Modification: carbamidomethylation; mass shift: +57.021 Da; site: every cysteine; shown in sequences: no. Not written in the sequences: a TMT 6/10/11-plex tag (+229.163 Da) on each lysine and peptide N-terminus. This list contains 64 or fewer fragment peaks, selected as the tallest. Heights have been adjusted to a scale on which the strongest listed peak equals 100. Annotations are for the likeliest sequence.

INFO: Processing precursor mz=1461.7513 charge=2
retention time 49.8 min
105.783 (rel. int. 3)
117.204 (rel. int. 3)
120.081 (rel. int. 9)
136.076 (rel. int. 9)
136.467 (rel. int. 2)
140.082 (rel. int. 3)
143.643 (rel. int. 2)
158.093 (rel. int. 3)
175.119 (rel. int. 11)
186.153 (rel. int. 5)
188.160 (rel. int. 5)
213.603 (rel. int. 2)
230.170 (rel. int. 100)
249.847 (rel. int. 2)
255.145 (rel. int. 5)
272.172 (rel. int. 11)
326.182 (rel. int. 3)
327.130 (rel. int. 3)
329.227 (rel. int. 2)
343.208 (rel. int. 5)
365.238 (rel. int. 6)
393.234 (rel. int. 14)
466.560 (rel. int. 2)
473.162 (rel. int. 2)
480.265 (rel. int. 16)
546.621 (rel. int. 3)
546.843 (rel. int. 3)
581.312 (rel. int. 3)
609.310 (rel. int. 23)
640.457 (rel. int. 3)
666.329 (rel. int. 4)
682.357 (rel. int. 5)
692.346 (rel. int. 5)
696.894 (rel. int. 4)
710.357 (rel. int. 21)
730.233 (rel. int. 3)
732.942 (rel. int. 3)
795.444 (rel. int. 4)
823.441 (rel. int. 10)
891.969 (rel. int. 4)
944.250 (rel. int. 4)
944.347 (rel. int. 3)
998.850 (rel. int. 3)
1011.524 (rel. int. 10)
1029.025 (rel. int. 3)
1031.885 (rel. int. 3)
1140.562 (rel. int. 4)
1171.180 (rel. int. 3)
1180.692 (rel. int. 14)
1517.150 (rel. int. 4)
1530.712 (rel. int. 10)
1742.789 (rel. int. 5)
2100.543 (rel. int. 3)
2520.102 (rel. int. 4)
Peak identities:
y1+ +R 175.119
y2+ +P 272.172
y3+ +A 343.208
y9+ 1011.524
y10+ +E 1140.562
y13+ +NFE 1530.712
y15+ +PD 1742.789
b1+ +Y 393.234
b2+ +S 480.265
b3+ +E 609.310
b4+ +T 710.357
b5+ +L 823.441
b6+ +K 1180.692
b11++ 891.969
y1-NH3+ 158.093
y2-NH3+ 255.145
y3-NH3+ 326.182
b4-H2O+ 692.346
a1+ 365.238
a3+ 581.312
a4+ 682.357
a5+ 795.444
int. PDN 327.130
Imm-F 120.081
Imm-Y 136.076
whole tag 230.170
Call: YSETLKPDNFEESGYTFIAPR
How sure: secure, 99%
Mods: only the fixed ones
Intensity explained: 79%
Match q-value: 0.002
Taxon: Mus musculus
Order not fixed by the main ion series: P7-D8, N9-E11, S13-I18

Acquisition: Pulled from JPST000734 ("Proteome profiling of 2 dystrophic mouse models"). Sample from Mus musculus. Recorded for this sample: strain: C57BL/6 background; material: tibialis anterior muscle; health: mixed: healthy and Duchenne muscular dystrophy models; time: 80 weeks of age; multiplexed genotypes: wild type, mdx, mdx52 (3 mice each); fraction: IEF fraction 44. Enzyme: trypsin. Spectra from Q Exactive, fragmentation method HCD.